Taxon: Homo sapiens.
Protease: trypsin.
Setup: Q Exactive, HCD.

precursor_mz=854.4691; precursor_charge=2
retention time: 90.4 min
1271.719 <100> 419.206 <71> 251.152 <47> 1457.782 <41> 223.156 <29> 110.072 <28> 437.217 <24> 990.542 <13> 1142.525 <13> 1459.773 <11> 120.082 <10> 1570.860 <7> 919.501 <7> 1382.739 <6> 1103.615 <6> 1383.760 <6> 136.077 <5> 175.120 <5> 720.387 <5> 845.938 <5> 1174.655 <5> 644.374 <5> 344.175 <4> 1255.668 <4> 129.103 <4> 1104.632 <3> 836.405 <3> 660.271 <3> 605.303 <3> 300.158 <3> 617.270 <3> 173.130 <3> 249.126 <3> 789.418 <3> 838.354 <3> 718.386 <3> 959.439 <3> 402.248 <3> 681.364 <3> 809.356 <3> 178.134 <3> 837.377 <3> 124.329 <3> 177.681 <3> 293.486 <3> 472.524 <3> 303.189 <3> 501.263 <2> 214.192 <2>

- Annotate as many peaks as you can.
  y(1)+	175.120
y(3)+	402.248
y(5)+	644.374
y(7)+	919.501
y(8)+	990.542
y(9)+	1103.615
y(10)+	1174.655
y(11)+	1271.719
y(12)+	1457.782
y(13)+	1570.860
b(2)+	251.152
b(3)+	437.217
b(5)+	605.303
b(6)+	718.386
b(7)+	789.418
y(12)-H2O++	720.387
b(3)-H2O+	419.206
a(2)+	223.156
precursor-NH3++	845.938
LE(+57.02) internal	300.158
imm H	110.072
imm F	120.082

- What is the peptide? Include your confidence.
  - HLE(+57.02)PALAFQLELNR	90%

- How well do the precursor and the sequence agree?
  The calculated m/z comes out at 854.4625, for an error of +7.7 ppm.

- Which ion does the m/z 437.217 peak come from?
  That peak, m/z 437.217, is b(3)+: the first 3 residues (HLE), charge 1+.

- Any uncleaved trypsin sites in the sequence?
  None present.

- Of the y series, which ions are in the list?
  y1, y3, y5, y7, y8, y9, y10, y11, y12 and y13.